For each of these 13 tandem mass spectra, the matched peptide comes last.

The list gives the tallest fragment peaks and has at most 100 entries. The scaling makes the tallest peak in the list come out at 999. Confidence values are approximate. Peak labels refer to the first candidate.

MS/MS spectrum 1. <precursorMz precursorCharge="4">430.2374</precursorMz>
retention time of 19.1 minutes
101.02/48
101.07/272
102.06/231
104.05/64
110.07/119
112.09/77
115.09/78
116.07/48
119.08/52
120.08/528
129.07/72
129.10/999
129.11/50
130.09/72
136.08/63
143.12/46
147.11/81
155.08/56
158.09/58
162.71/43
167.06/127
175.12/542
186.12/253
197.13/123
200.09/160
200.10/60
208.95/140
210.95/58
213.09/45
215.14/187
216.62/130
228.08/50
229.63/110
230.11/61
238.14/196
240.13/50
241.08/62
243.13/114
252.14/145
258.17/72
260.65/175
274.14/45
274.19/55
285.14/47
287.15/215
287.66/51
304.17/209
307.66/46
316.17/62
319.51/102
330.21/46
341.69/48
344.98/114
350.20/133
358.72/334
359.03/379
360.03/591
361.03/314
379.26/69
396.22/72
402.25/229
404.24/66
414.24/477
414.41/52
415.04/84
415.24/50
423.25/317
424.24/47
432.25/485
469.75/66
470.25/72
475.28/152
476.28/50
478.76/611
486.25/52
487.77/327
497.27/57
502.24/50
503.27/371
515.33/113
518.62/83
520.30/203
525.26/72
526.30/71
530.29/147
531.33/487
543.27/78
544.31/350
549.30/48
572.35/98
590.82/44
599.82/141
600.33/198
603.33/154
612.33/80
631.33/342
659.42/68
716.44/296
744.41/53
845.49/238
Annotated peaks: 175.12 y1, 432.25 y3, 531.33 y4, 659.42 y5, 330.21 y5 2+, 716.44 y6, 358.72 y6 2+, 845.49 y7, 423.25 y7 2+, 487.77 y8 2+, 544.31 y9 2+, 304.17 b2, 216.62 b3 2+, 503.27 b4, 252.14 b4 2+, 631.33 b5, 316.17 b5 2+, 744.41 b6, 158.09 y1-NH3, 414.24 y3-H2O, 415.24 y3-NH3, 478.76 y8-H2O 2+, 599.82 y10-NH3 2+, 287.15 b2-NH3, 486.25 b4-NH3, 243.13 b4-H2O 2+, 307.66 b5-NH3 2+, 404.24 a3, 475.28 a4, 603.33 a5, 186.12 internal GK, 200.10 internal QA, 101.07 imm. Q, 102.06 imm. E, 112.09 imm. R-NH3, 120.08 imm. F, 129.11 imm. R, 600.33 y10-NH3 2+ isotope
Leading candidate: FRQAQLEEGKVKER
How sure: secure, 99%
Monoisotopic mass: 1716.9271 Da | Backbone bonds with an ion: 11 of 13 | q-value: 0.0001

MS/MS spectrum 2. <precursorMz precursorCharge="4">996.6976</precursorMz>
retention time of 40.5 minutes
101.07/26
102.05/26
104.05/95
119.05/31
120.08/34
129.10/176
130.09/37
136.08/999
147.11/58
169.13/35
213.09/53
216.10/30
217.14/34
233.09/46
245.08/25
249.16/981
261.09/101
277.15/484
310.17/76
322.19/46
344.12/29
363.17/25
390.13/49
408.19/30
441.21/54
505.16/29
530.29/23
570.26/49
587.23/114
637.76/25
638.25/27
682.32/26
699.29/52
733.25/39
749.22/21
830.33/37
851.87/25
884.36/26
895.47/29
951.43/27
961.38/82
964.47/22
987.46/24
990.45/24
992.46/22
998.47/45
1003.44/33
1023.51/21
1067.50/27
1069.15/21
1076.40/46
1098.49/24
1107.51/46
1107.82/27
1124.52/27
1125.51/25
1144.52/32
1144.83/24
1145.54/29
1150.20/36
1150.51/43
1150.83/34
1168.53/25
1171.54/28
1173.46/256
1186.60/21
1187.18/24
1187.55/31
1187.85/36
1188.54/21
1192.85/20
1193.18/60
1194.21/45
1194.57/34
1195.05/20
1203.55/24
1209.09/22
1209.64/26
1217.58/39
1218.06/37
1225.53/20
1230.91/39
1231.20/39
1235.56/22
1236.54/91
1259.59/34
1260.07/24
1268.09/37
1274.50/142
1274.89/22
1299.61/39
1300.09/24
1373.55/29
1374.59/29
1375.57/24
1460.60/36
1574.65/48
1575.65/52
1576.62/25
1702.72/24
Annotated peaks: 147.11 y1, 310.17 y2, 441.21 y3, 570.26 y4, 699.29 y5, 830.33 y6, 961.38 y7, 1076.40 y8, 1173.46 y9, 587.23 y9 2+, 1274.50 y10, 637.76 y10 2+, 1460.60 y12, 1574.65 y13, 851.87 y14 2+, 1192.85 y29 3+, 1236.54 y30 3+, 277.15 b2, 408.19 b3, 1003.44 b16 2+, 1225.53 b30 3+, 129.10 y1-H2O, 130.09 y1-NH3, 249.16 a2, 213.09 internal PD, 216.10 internal SQ, 233.09 internal ME-CO, 245.08 internal ED, 261.09 internal ME, 344.12 internal PDM, 390.13 internal MEE, 505.16 internal MEED, 733.25 internal PDMMEE, 101.07 imm. Q, 102.05 imm. E, 104.05 imm. M, 120.08 imm. F, 136.08 imm. Y, 638.25 y10 2+ isotope, 1193.18 y29 3+ isotope, 1575.65 y13 isotope
Leading candidate: YLMEEDEDAYKKQFSQYIKNSVTPDMMEEMYK
How sure: secure, 99%
Monoisotopic mass: 3982.7661 Da | Backbone bonds with an ion: 16 of 31 | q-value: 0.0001

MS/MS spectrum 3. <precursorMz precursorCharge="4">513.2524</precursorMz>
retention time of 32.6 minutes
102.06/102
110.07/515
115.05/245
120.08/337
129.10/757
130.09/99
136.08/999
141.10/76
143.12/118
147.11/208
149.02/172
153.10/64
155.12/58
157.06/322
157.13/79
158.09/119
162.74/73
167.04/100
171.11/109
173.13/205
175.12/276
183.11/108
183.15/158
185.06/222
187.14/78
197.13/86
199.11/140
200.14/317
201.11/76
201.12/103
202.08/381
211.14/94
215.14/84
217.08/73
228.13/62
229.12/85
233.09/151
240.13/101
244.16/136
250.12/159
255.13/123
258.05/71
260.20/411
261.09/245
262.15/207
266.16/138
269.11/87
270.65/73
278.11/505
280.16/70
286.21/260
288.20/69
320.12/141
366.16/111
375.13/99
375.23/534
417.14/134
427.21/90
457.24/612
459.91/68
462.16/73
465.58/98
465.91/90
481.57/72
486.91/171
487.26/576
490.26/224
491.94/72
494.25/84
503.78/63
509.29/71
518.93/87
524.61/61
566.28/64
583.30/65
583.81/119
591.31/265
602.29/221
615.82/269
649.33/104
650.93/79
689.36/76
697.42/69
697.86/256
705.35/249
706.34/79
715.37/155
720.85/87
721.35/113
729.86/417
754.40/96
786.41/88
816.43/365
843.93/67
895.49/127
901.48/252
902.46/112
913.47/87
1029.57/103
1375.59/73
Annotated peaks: 175.12 y1, 262.15 y2, 375.23 y3, 490.26 y4, 591.31 y5, 705.35 y6, 615.82 y10 2+, 729.86 y12 2+, 486.91 y12 3+, 786.41 y13 2+, 202.08 b2, 158.09 y1-NH3, 901.48 y8-CH4SO, 1029.57 y9-CH4SO, 583.81 y10-CH4SO 2+, 697.86 y12-CH4SO 2+, 720.85 y12-H2O 2+, 185.06 b2-NH3, 462.16 b4-NH3, 366.16 internal PMH, 494.25 internal PMHK, 110.07 imm. H, 136.08 imm. Y, 721.35 y12-H2O 2+ isotope
Leading candidate: SNYNLPMHKM[Oxidation]INTDLSR
How sure: probable, 90%
Competing matches: SNYNLPM[Oxidation]HKMINTDLSR [outside chance, 5%]
Monoisotopic mass: 2048.9772 Da | Backbone bonds with an ion: 10 of 16 | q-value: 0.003

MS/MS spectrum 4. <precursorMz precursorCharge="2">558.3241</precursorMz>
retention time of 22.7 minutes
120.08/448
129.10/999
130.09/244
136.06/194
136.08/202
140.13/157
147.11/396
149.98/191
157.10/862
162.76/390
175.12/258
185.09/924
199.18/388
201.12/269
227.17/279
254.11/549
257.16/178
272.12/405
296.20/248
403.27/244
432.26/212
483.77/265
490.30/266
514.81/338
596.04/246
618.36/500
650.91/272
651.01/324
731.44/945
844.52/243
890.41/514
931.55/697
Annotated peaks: 147.11 y1, 403.27 y4, 490.30 y5, 618.36 y6, 731.44 y7, 844.52 y8, 931.55 y9, 514.81 y10 2+, 185.09 b2, 272.12 b3, 129.10 y1-H2O, 130.09 y1-NH3, 254.11 b3-H2O, 157.10 a2, 199.18 internal LL-CO, 201.12 internal SL, 227.17 internal LL, 257.16 internal GAK
Leading candidate: SPSLLQSGAKK
How sure: secure, 99%
Monoisotopic mass: 1114.6346 Da | Backbone bonds with an ion: 8 of 10 | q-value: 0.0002

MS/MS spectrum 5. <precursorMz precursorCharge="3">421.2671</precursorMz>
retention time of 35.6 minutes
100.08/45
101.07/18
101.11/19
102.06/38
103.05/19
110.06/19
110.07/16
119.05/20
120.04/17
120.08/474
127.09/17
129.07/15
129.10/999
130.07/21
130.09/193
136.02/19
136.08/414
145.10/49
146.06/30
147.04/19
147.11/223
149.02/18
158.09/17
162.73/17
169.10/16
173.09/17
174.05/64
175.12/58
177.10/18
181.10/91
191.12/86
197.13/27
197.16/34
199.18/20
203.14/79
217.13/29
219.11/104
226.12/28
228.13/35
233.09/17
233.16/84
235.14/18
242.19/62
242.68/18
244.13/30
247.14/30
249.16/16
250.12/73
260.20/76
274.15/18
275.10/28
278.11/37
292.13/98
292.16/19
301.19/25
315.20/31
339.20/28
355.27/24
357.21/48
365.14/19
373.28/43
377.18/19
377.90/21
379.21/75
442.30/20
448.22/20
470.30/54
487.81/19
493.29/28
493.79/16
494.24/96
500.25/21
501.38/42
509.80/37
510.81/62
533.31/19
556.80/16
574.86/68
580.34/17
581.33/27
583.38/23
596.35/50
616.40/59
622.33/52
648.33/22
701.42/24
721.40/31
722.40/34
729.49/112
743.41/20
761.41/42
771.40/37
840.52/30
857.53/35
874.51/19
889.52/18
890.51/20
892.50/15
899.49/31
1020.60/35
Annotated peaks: 147.11 y1, 260.20 y2, 373.28 y3, 501.38 y4, 616.40 y5, 729.49 y6, 857.53 y7, 1020.60 y8, 510.81 y8 2+, 574.86 y9 2+, 242.19 b2, 533.31 b4, 761.41 b6, 889.52 b7, 129.10 y1-H2O, 130.09 y1-NH3, 355.27 y3-H2O, 242.68 y4-NH3 2+, 840.52 y7-NH3, 743.41 b6-H2O, 493.29 b8-NH3 2+, 357.21 internal IDK, 470.30 internal IDKL, 101.07 imm. Q, 101.11 imm. K, 136.08 imm. Y, 890.51 b7 isotope
Leading candidate: LKYQIDKLIK
How sure: secure, 99%
Monoisotopic mass: 1260.7806 Da | Backbone bonds with an ion: 9 of 9 | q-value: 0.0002

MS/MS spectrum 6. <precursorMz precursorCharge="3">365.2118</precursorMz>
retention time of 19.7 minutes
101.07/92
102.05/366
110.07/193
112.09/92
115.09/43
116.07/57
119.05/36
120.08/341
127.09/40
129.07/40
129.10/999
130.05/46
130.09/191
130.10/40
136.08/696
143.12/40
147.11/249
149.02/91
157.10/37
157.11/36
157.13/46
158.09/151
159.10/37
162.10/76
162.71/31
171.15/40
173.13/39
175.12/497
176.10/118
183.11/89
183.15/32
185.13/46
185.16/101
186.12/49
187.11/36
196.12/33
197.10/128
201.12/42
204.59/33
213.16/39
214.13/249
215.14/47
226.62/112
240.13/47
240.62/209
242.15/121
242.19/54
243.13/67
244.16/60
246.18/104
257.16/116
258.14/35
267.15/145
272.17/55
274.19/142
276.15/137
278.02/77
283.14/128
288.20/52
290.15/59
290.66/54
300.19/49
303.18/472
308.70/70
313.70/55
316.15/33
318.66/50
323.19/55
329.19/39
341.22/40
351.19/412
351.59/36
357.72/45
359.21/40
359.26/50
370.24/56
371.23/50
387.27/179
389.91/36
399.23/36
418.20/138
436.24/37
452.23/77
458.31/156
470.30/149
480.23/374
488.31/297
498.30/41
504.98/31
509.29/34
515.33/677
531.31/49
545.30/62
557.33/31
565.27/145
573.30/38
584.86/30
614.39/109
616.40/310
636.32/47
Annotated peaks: 175.12 y1, 274.19 y2, 387.27 y3, 458.31 y4, 515.33 y5, 614.39 y6, 214.13 b2, 351.19 b3, 176.10 b3 2+, 480.23 b4, 240.62 b4 2+, 290.15 b5 2+, 636.32 b6, 318.66 b6 2+, 157.11 y1-H2O, 158.09 y1-NH3, 257.16 y2-NH3, 370.24 y3-NH3, 498.30 y5-NH3, 196.12 b2-H2O, 197.10 b2-NH3, 323.19 a3, 452.23 a4, 359.21 p-H2O 3+, 242.15 internal GAL, 341.22 internal VGAL, 102.05 imm. E, 110.07 imm. H, 112.09 imm. R-NH3
Leading candidate: GRHEVGALVR
How sure: secure, 99%
Monoisotopic mass: 1092.6152 Da | Backbone bonds with an ion: 8 of 9 | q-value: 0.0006

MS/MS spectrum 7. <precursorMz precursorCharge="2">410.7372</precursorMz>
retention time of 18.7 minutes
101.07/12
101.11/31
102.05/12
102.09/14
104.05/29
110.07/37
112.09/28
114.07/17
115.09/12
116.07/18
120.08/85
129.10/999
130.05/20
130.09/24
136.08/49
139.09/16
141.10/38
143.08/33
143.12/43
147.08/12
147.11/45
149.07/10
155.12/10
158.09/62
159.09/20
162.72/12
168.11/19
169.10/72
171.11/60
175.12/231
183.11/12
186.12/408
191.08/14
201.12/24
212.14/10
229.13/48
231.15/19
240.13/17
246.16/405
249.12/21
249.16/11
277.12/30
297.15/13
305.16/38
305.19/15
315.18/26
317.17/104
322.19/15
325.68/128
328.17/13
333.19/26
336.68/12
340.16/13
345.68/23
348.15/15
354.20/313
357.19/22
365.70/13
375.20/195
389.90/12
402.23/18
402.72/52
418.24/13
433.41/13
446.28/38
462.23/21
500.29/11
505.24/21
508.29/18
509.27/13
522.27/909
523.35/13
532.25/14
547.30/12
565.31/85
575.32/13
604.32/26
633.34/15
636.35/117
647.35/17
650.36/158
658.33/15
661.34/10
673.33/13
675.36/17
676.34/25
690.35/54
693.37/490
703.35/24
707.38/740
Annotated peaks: 175.12 y1, 246.16 y2, 375.20 y3, 522.27 y4, 650.36 y5, 325.68 y5 2+, 707.38 y6, 354.20 y6 2+, 171.11 b2, 446.28 b4, 575.32 b5, 158.09 y1-NH3, 229.13 y2-NH3, 357.19 y3-H2O, 505.24 y4-NH3, 317.17 y5-NH3 2+, 690.35 y6-NH3, 345.68 y6-NH3 2+, 143.12 a2, 186.12 internal GK, 249.12 internal FE-CO, 277.12 internal FE, 333.19 internal GKF, 348.15 internal FEA, 462.23 internal GKFE, 101.11 imm. K, 102.05 imm. E, 112.09 imm. R-NH3, 120.08 imm. F
Leading candidate: IGKFEAR
How sure: secure, 99%
Monoisotopic mass: 819.4603 Da | Backbone bonds with an ion: 6 of 6 | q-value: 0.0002

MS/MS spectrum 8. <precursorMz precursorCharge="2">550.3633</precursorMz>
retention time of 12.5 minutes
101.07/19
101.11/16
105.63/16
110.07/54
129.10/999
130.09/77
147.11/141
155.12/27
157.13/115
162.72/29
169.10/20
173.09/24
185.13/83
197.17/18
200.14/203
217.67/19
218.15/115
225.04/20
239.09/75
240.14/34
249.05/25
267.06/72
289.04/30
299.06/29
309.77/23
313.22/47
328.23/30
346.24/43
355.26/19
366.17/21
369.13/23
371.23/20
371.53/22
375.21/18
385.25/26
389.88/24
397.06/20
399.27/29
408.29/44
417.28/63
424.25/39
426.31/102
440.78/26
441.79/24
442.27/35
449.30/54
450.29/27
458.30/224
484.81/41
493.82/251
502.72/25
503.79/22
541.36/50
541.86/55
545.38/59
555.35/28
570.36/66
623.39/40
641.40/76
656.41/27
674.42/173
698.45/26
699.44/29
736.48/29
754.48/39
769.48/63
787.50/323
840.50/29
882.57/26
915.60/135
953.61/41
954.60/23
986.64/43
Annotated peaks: 147.11 y1, 218.15 y2, 346.24 y3, 417.28 y4, 545.38 y5, 674.42 y6, 787.50 y7, 915.60 y8, 458.30 y8 2+, 986.64 y9, 493.82 y9 2+, 185.13 b2, 313.22 b3, 426.31 b4, 555.35 b5, 754.48 b7, 882.57 b8, 441.79 b8 2+, 953.61 b9, 129.10 y1-H2O, 130.09 y1-NH3, 200.14 y2-H2O, 328.23 y3-H2O, 399.27 y4-H2O, 656.41 y6-H2O, 769.48 y7-H2O, 385.25 y7-H2O 2+, 449.30 y8-H2O 2+, 484.81 y9-H2O 2+, 408.29 b4-H2O, 736.48 b7-H2O, 157.13 a2, 541.36 p-H2O 2+, 371.23 internal KLE, 442.27 internal AKLE, 101.11 imm. K, 541.86 p-H2O 2+ isotope
Leading candidate: IAKLEKAKAK
How sure: secure, 99%
Monoisotopic mass: 1098.7125 Da | Backbone bonds with an ion: 9 of 9 | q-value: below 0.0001

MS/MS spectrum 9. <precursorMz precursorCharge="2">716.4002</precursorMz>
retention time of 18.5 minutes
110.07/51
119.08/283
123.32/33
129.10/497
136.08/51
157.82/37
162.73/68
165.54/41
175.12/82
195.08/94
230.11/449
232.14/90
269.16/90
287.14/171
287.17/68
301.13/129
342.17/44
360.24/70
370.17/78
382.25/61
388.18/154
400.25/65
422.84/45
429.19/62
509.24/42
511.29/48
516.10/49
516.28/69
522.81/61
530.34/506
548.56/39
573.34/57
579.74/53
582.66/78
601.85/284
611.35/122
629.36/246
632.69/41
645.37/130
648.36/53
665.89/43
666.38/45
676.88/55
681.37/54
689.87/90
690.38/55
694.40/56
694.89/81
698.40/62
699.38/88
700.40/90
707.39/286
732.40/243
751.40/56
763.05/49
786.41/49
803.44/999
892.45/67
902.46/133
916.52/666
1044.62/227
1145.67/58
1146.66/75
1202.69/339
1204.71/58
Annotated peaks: 175.12 y1, 232.14 y2, 360.24 y3, 530.34 y5, 645.37 y6, 732.40 y7, 803.44 y8, 916.52 y9, 1044.62 y10, 522.81 y10 2+, 1145.67 y11, 573.34 y11 2+, 1202.69 y12, 601.85 y12 2+, 230.11 b2, 287.14 b3, 388.18 b4, 516.28 b5, 629.36 b6, 700.40 b7, 902.46 b9, 786.41 y8-NH3, 370.17 b4-H2O, 611.35 b6-H2O, 707.39 p-H2O 2+, 400.25 internal GTKI
Leading candidate: TQGTKIASDGLKGR
How sure: secure, 99%
Monoisotopic mass: 1430.7841 Da | Backbone bonds with an ion: 11 of 13 | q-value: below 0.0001

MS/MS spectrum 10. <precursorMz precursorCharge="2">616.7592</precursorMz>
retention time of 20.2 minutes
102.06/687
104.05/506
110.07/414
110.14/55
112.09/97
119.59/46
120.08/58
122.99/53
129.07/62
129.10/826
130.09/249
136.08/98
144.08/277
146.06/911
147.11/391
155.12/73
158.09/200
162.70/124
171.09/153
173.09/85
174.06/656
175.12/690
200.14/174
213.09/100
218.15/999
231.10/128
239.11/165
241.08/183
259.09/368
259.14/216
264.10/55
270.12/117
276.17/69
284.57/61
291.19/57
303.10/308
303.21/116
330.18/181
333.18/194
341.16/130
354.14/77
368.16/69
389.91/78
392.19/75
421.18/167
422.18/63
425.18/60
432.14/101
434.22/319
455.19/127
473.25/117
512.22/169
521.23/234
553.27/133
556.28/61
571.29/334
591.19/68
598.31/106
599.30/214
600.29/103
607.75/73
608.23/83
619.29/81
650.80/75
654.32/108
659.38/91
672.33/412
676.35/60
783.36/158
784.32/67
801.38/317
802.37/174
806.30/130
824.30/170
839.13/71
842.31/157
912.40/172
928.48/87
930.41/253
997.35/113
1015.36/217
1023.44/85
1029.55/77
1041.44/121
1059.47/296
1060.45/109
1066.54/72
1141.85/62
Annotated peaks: 147.11 y1, 218.15 y2, 333.18 y3, 434.22 y4, 571.29 y5, 672.33 y6, 801.38 y7, 930.41 y8, 1059.47 y9, 174.06 b1, 303.10 b2, 432.14 b3, 1015.36 b8, 129.10 y1-H2O, 130.09 y1-NH3, 200.14 y2-H2O, 553.27 y5-H2O, 654.32 y6-H2O, 783.36 y7-H2O, 392.19 y7-H2O 2+, 912.40 y8-H2O, 1041.44 y9-H2O, 521.23 y9-H2O 2+, 997.35 b8-H2O, 146.06 a1, 607.75 p-H2O 2+, 608.23 p-NH3 2+, 213.09 internal ET-H2O, 231.10 internal ET, 239.11 internal TH, 241.08 internal EE-H2O, 259.09 internal EE, 354.14 internal HTD, 368.16 internal ETH, 425.18 internal HTDA, 455.19 internal THTD, 102.06 imm. E, 104.05 imm. M, 110.07 imm. H
Leading candidate: [Acetyl]-MEEETHTDAK
How sure: secure, 99%
Monoisotopic mass: 1231.5027 Da | Backbone bonds with an ion: 9 of 9 | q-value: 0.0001

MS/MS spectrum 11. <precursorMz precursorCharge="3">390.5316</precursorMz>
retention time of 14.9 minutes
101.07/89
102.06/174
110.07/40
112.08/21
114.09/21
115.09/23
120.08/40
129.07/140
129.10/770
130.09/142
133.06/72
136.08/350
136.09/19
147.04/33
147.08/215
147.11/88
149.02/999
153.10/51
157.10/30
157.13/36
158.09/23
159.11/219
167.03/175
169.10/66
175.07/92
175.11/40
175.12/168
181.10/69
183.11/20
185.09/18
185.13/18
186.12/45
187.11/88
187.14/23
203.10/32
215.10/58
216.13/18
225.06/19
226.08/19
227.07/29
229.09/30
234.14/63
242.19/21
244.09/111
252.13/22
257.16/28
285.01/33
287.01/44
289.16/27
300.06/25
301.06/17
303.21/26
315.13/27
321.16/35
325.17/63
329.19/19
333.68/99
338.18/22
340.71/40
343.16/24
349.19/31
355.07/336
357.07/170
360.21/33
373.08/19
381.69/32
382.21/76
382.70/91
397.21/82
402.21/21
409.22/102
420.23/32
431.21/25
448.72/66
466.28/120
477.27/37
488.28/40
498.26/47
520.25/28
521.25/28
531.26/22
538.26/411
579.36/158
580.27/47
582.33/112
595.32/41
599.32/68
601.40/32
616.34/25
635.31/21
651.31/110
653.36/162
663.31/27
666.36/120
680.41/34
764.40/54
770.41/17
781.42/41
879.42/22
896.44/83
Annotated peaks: 147.11 y1, 234.14 y2, 397.21 y3, 582.33 y5, 653.36 y6, 781.42 y7, 896.44 y8, 448.72 y8 2+, 498.26 y9 2+, 175.07 b2, 129.10 y1-H2O, 130.09 y1-NH3, 216.13 y2-H2O, 764.40 y7-NH3, 382.21 y7-H2O 2+, 382.70 y7-NH3 2+, 879.42 y8-NH3, 147.08 a2, 257.16 internal AGK, 315.13 internal DQA, 343.16 internal VDQ, 349.19 internal GKY, 420.23 internal AGKY, 101.07 imm. Q, 136.08 imm. Y
Leading candidate: SSVDQAGKYSK
How sure: secure, 99%
Monoisotopic mass: 1168.5724 Da | Backbone bonds with an ion: 8 of 10 | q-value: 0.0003

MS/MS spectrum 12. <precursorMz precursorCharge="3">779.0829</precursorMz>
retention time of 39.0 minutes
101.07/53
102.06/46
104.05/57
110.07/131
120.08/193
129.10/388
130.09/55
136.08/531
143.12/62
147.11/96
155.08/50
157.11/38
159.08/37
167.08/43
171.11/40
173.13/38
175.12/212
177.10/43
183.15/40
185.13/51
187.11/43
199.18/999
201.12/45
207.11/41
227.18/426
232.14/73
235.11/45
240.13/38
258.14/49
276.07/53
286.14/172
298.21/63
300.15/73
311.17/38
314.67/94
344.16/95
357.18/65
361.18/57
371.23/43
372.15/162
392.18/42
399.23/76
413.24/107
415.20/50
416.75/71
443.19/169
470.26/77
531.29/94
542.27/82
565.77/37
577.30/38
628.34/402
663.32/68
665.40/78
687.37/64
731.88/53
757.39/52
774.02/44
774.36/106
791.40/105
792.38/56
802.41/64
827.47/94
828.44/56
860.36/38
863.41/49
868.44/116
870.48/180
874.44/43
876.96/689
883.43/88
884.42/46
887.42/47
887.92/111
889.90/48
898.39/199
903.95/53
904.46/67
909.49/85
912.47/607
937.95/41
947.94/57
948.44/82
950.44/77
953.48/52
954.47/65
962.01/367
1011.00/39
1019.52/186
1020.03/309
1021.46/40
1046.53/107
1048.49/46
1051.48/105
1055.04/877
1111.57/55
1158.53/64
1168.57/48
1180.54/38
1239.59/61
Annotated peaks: 175.12 y1, 232.14 y2, 757.39 y6, 870.48 y7, 876.96 y15 2+, 912.47 y16 2+, 962.01 y17 2+, 1019.52 y18 2+, 1055.04 y19 2+, 227.18 b2, 298.21 b3, 413.24 b4, 157.11 y1-H2O, 868.44 y15-NH3 2+, 903.95 y16-NH3 2+, 1011.00 y18-NH3 2+, 1046.53 y19-NH3 2+, 199.18 a2, 143.12 internal VA-CO, 159.08 internal SA, 171.11 internal VA, 185.13 internal IA, 286.14 internal ADV, 300.15 internal IAD, 357.18 internal ADVA, 399.23 internal IADV, 102.06 imm. E, 120.08 imm. F, 136.08 imm. Y, 904.46 y16-NH3 2+ isotope, 1020.03 y18 2+ isotope
Leading candidate: LIADVAPSAIRENDIKSYFGR
How sure: secure, 99%
Monoisotopic mass: 2334.2332 Da | Backbone bonds with an ion: 9 of 20 | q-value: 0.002

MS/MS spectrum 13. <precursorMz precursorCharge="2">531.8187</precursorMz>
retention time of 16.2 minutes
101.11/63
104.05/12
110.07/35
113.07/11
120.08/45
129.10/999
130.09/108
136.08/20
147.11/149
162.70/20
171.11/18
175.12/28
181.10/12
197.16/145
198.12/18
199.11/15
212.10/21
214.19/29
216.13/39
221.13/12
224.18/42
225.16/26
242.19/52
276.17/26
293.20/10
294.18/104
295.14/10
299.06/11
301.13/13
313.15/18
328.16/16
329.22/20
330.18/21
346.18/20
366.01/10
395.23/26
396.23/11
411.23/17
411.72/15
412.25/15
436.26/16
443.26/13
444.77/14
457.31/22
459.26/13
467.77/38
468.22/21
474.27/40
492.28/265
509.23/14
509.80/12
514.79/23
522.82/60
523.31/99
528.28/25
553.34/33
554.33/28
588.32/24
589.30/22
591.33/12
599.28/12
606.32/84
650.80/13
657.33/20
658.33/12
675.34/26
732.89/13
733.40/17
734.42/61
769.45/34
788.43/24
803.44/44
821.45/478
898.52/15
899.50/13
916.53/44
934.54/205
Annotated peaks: 147.11 y1, 294.18 y2, 395.23 y3, 492.28 y4, 606.32 y5, 734.42 y6, 821.45 y7, 411.23 y7 2+, 934.54 y8, 467.77 y8 2+, 242.19 b2, 329.22 b3, 457.31 b4, 769.45 b7, 916.53 b8, 129.10 y1-H2O, 130.09 y1-NH3, 276.17 y2-H2O, 474.27 y4-H2O, 588.32 y5-H2O, 589.30 y5-NH3, 803.44 y7-H2O, 224.18 b2-H2O, 225.16 b2-NH3, 553.34 b5-H2O, 554.33 b5-NH3, 898.52 b8-H2O, 899.50 b8-NH3, 101.11 a1, 214.19 a2, 522.82 p-H2O 2+, 523.31 p-NH3 2+, 171.11 internal PT-CO, 181.10 internal PT-H2O, 198.12 internal SK-H2O, 199.11 internal PT, 212.10 internal NP, 216.13 internal SK, 295.14 internal NPT-H2O, 313.15 internal NPT, 328.16 internal PTF-H2O, 330.18 internal SKN, 346.18 internal PTF, 443.26 internal ISKN, 120.08 imm. F
Leading candidate: KISKNPTFK
How sure: secure, 99%
Monoisotopic mass: 1061.6233 Da | Backbone bonds with an ion: 8 of 8 | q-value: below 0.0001

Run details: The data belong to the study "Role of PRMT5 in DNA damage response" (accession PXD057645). Organism of origin: Homo sapiens. The study examines PRMT5, a symmetric arginine dimethyltransferase, and its interacting nuclear and mitochondrial proteins in human cells, and evaluates arginine methylation of these partners. Protease used: trypsin. Run on Orbitrap Exploris 240, fragmented with HCD.